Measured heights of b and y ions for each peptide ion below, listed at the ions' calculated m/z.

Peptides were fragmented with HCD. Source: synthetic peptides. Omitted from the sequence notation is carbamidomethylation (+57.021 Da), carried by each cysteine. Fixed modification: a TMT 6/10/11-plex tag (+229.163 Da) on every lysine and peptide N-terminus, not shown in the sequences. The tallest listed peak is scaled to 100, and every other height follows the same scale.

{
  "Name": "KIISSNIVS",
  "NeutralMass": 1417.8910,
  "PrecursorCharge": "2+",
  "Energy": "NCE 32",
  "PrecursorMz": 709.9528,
  "mz": [205.118,450.818,494.334,551.355,587.428,607.897,657.431,700.512,813.596,1101.703,1214.787],
  "rel_int": [2.0,3.0,6.0,100.0,2.0,76.0,32.0,1.0,1.0,5.0,2.0],
  "assignment": ["y2","b4++","b5++","b6++","b1","b7++","b8++","b2","b3","b6","b7"]
}

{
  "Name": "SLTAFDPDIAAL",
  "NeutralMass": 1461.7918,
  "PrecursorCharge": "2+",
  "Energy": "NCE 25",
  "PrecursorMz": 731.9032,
  "mz": [132.102,203.139,274.176,430.286,531.334,599.340,602.371,749.440,864.466,1076.546,1189.630,1260.667,1331.704],
  "rel_int": [7.0,13.0,9.0,2.0,5.0,5.0,10.0,28.0,100.0,89.0,16.0,6.0,1.0],
  "assignment": ["y1","y2","y3","b2","b3","y6","b4","b5","b6","b8","b9","b10","b11"]
}

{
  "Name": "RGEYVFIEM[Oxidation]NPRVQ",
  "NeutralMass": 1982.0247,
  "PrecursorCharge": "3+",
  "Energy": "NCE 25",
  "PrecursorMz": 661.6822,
  "mz": [286.671,417.737,491.271,499.299,547.813,612.335,613.342,685.852,742.874,760.377,889.420,981.536],
  "rel_int": [14.3,42.8,85.7,57.1,85.7,100.0,57.1,42.8,28.6,28.6,42.8,14.3],
  "assignment": ["b3++","b5++","b6++","y4","b7++","b8++","y5","b9++","b10++","y6","y7","b6"]
}

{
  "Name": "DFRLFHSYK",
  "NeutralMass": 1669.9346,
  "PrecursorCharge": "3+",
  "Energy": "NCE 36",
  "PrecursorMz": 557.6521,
  "mz": [324.687,345.197,376.276,381.229,382.219,454.763,455.753,492.266,512.295,523.293,539.339,566.809,590.345,626.371,648.340,663.880,761.451,763.430,908.519,910.498,1023.582,1045.578],
  "rel_int": [18.0,46.0,33.0,2.0,22.0,5.0,4.0,6.0,5.0,9.0,41.0,10.0,6.0,69.0,12.0,100.0,3.0,22.0,6.0,10.0,8.0,3.0],
  "assignment": ["b3++","b1","y1","b4++","y4++","b5++","y5++","b2","y6++","b6++","y2","b7++","y7++","y3","b8++","y8++","b4","y4","b5","y5","y6","b6"]
}

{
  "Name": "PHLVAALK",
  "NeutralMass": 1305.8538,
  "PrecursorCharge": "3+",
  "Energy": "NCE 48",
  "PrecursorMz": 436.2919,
  "mz": [232.645,289.187,327.223,338.721,376.276,464.282,489.360,560.397,577.366,631.434,676.434],
  "rel_int": [22.0,6.0,5.0,1.0,33.0,100.0,12.0,8.0,10.0,7.0,1.0],
  "assignment": ["b2++","b3++","b1","b4++","y1","b2","y2","y3","b3","y4","b4"]
}

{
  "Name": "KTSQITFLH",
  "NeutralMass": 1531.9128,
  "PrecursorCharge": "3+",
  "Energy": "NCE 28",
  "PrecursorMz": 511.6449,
  "mz": [156.077,269.161,388.258,416.229,452.287,508.829,559.353,632.887,689.429,1016.650,1117.698,1264.767],
  "rel_int": [63.0,8.0,1.0,1.0,10.0,19.0,62.0,100.0,71.0,1.0,1.0,1.0],
  "assignment": ["y1","y2","b3++","y3","b4++","b5++","b6++","b7++","b8++","b5","b6","b7"]
}